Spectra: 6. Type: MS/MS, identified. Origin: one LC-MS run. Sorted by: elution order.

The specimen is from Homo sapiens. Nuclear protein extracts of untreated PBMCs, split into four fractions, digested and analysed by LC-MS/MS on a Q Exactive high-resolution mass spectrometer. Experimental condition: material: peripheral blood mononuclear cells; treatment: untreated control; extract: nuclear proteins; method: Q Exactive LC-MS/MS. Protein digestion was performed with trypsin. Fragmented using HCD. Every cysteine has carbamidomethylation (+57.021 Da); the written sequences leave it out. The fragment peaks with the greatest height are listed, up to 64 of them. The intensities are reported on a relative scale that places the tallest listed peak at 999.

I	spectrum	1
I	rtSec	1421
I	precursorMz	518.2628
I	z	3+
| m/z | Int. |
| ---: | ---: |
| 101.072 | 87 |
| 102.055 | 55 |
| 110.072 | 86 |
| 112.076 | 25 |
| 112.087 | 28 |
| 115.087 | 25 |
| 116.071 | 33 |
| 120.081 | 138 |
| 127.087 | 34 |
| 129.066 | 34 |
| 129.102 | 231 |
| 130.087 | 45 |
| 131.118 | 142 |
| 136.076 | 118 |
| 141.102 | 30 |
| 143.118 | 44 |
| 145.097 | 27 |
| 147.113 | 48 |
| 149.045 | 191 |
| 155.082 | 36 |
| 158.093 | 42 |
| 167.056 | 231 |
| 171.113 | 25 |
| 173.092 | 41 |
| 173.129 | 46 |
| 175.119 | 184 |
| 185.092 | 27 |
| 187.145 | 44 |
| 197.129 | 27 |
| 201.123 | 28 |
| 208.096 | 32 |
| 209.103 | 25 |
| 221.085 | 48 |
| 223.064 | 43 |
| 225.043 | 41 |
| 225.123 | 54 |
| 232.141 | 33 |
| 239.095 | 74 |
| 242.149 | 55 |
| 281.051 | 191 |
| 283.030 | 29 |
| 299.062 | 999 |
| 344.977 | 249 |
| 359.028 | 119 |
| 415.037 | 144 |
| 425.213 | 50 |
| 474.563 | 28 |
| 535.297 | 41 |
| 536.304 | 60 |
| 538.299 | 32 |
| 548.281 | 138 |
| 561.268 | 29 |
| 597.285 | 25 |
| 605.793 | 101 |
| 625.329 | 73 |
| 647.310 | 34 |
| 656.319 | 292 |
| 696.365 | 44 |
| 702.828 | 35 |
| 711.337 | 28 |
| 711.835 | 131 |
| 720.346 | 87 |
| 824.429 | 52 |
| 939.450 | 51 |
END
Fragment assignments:
656.319  y12^2+
175.119  y1
548.281  y10^2+
711.835  y13-NH3^2+
136.076  immonium Y
605.793  y11^2+
101.072  immonium Q
720.346  y13^2+
625.329  y5
242.149  b2
225.123  b2-NH3
824.429  y8
939.450  y9
425.213  y3
696.365  y6
158.093  y1-NH3
647.310  y12-H2O^2+
538.299  y4
711.337  b6-H2O
112.087  immonium R-NH3
597.285  y11-NH3^2+
ID: LQTN[+0.9840]RDGAASLSYR
Probability correct: 99%
Chemical formula: C64H105N21O24
Monoisotopic mass: 1551.7641 Da
Matched intensity: 30%
Species: Homo sapiens

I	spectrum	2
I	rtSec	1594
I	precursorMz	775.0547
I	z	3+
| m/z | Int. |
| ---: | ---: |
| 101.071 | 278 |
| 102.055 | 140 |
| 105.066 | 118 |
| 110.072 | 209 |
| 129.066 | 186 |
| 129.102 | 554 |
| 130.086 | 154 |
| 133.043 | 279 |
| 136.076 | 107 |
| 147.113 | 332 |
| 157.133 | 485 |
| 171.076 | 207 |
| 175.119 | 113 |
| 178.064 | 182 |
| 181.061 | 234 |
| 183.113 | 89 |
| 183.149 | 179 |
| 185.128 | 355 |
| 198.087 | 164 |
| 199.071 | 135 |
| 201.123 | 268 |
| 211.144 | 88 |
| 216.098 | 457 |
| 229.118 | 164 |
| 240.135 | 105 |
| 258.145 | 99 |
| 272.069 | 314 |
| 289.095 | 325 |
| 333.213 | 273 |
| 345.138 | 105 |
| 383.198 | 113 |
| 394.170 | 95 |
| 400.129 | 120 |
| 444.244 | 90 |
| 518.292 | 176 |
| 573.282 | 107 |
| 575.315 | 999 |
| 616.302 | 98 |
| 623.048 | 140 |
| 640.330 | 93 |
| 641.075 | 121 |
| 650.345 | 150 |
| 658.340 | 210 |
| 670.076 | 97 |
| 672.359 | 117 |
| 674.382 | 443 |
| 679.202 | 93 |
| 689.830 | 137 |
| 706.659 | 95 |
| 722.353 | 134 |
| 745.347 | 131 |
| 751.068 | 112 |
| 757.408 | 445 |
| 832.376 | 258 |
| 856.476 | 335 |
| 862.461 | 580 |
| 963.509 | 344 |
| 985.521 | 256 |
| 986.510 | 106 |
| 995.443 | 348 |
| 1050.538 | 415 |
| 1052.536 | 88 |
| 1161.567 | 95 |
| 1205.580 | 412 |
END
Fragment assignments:
575.315  y6
862.461  y9
129.102  y1-H2O
157.133  a2
757.408  b7
674.382  y7
1050.538  y11
185.128  b2
963.509  y10
856.476  b8
147.113  y1
289.095  int. CQ
133.043  immonium C(cam)
101.071  immonium Q
333.213  y3
201.123  int. TV
985.521  b9
658.340  b6
518.292  y5
229.118  int. EV
130.086  y1-NH3
102.055  immonium E
573.282  b10^2+
240.135  int. EK-H2O
258.145  int. EK
1161.567  y12-NH3
640.330  b6-H2O
444.244  y4-NH3
183.113  int. TV-H2O
ID: LASEKEVVECQSTSTVGGQSVK
Probability correct: 99%
Chemical formula: C95H163N27O38S
Monoisotopic mass: 2322.1373 Da
Matched intensity: 60%
Species: Homo sapiens
Likely interfering peptide: SQEPIYSEEASGPR (2+, m/z 775.36): y1 175.119, b2 216.098, b3 345.138, y6 616.302, y7 745.347, y8 832.376, y9 995.443, y11 1205.580

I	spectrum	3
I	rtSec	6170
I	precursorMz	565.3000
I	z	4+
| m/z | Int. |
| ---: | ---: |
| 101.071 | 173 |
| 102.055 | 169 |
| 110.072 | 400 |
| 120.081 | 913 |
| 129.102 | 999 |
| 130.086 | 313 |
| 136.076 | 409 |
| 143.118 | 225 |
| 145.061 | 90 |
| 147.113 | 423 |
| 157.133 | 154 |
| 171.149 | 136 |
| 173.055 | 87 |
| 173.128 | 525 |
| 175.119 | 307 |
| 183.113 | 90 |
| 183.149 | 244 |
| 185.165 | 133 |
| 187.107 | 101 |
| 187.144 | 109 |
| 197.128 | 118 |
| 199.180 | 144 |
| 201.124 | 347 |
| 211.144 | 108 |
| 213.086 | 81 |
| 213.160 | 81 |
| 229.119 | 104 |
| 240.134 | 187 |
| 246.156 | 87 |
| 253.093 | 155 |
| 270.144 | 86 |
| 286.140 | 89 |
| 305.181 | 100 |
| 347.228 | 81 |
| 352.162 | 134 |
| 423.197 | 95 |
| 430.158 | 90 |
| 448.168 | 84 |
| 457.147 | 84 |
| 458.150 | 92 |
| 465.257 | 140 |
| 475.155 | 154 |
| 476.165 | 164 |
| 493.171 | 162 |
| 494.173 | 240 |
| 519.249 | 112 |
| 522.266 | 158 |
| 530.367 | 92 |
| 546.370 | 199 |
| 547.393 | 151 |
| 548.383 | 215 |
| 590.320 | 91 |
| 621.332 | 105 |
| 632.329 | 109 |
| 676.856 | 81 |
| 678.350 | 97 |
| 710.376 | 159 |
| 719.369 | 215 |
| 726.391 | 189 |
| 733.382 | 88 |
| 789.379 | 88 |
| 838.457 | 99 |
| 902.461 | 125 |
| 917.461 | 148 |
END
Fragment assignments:
129.102  y1-H2O
147.113  y1
136.076  immonium Y
110.072  immonium H
130.086  y1-NH3
726.391  y13^2+
102.055  immonium E
710.376  y6
352.162  int. VDH
423.197  int. AVDH
145.061  a2
286.140  b3
173.055  b2
347.228  y3
676.856  y12^2+
ID: DGIAVDHVVGLNTEKYAETVK
Probability correct: 90%
Chemical formula: C99H160N26O34
Monoisotopic mass: 2257.1590 Da
Matched intensity: 32%
Species: Homo sapiens

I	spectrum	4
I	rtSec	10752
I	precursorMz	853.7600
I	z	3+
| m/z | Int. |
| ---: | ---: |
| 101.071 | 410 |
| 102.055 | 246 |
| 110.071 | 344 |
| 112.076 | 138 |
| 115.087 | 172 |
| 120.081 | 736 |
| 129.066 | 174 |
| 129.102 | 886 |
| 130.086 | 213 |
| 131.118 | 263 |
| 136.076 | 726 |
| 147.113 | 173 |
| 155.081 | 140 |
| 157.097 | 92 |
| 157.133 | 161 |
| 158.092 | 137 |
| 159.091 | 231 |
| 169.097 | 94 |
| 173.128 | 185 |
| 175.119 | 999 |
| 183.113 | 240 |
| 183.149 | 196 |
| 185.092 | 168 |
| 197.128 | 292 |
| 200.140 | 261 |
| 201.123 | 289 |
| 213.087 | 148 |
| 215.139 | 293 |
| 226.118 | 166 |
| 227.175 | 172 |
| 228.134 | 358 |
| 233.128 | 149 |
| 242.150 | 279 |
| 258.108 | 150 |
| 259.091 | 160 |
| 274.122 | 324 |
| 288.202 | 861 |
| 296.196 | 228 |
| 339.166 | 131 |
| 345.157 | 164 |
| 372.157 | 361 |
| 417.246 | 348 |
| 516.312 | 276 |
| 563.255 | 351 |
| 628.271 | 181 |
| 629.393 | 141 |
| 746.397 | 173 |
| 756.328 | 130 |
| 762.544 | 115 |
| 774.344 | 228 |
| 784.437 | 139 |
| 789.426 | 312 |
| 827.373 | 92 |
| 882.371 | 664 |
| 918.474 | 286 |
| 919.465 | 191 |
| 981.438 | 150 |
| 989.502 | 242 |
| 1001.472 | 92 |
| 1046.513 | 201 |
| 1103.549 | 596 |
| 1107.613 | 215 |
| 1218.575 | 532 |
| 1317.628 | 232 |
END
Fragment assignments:
175.119  y1
288.202  y2
1103.549  y10
1218.575  y11
101.071  immonium Q
417.246  y3
274.122  b2
789.426  y6
918.474  y7
516.312  y4
102.055  immonium E
989.502  y8
1317.628  y12
774.344  b7
1046.513  y9
628.271  b6-H2O
345.157  b3
258.108  int. GAE
629.393  y5
158.092  y1-NH3
756.328  b7-H2O
1001.472  b9
ID: LCAATEQLNLQVDGGAECLVEIR
Probability correct: 99%
Chemical formula: C106H179N31O38S2
Monoisotopic mass: 2558.2469 Da
Matched intensity: 40%
Species: Homo sapiens

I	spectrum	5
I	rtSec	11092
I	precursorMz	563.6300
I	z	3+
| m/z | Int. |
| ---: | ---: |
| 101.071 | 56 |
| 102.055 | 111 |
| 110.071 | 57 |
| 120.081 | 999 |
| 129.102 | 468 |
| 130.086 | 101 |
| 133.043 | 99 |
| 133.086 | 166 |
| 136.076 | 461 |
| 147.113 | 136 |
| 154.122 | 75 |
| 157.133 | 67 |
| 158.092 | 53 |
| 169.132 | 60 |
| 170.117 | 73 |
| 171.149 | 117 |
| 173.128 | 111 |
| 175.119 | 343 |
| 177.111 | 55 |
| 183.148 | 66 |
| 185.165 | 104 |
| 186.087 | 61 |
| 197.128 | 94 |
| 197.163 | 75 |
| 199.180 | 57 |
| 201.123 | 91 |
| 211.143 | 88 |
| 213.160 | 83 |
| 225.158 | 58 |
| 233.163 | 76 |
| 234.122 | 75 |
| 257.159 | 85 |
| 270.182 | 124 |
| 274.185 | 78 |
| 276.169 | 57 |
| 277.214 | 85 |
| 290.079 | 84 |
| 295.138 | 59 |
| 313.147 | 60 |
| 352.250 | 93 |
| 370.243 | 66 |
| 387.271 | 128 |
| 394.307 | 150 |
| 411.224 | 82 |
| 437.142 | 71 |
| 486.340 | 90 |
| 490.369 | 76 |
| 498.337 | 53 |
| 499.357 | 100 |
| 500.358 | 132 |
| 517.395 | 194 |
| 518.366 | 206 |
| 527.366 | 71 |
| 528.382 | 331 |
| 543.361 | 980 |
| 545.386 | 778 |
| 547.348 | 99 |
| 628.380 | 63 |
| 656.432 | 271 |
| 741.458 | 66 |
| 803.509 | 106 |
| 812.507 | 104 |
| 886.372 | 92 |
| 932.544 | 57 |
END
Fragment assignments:
120.081  immonium F
543.361  y5
175.119  y1
387.271  y3
270.182  int. IGV
102.055  immonium E
803.509  y7
133.043  immonium C(cam)
886.372  b7
486.340  y4
257.159  y2-NH3
274.185  y2
370.243  y3-NH3
276.169  b2
932.544  y8
158.092  y1-NH3
ID: FKSSFCEFIGVLVR
Probability correct: 99%
Chemical formula: C79H121N19O20S
Monoisotopic mass: 1687.8756 Da
Matched intensity: 36%
Species: Homo sapiens

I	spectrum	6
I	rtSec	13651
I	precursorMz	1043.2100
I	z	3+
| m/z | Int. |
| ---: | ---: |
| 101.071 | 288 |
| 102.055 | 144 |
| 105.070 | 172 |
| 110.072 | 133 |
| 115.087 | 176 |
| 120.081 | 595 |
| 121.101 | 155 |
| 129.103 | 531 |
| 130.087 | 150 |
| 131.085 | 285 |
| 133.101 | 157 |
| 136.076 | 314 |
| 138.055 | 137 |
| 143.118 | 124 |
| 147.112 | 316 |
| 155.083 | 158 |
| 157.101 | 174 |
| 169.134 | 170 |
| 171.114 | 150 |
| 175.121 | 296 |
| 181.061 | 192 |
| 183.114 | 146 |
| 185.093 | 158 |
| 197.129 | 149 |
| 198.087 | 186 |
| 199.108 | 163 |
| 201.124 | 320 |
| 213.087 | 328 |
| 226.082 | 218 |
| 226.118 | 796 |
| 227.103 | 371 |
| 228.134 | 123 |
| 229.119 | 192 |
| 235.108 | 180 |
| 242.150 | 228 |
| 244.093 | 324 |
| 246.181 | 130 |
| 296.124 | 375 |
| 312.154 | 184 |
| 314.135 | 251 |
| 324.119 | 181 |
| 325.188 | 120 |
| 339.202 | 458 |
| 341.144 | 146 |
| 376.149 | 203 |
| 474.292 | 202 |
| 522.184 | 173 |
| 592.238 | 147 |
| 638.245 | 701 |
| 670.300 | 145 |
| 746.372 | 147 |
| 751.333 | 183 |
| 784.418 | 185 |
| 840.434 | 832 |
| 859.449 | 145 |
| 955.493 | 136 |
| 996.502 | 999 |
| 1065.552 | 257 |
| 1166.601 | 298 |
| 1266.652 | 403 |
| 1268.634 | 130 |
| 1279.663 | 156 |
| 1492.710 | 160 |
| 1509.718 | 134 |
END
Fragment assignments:
996.502  y8
638.245  int. PDYFD
120.081  immonium F
129.103  y1-H2O
339.202  int. PQL
296.124  int. PES-H2O
244.093  b2
147.112  y1
136.076  immonium Y
1166.601  y10
101.071  a1
314.135  int. PES
226.082  b2-H2O
376.149  int. PDY
474.292  y4
784.418  y6
312.154  int. PVD
324.119  b3-NH3
1492.710  b13-NH3
130.087  y1-NH3
746.372  b13-H2O^2+
341.144  b3
670.300  b6
102.055  immonium E
1509.718  b13
246.181  y2
325.188  int. QPV
ID: QDPESLPFRQPVDPQLLGIPDYFDIVK via the M+1 peak
Probability correct: 90%
Chemical formula: C145H220N34O43
Monoisotopic mass: 3125.6074 Da
Matched intensity: 49%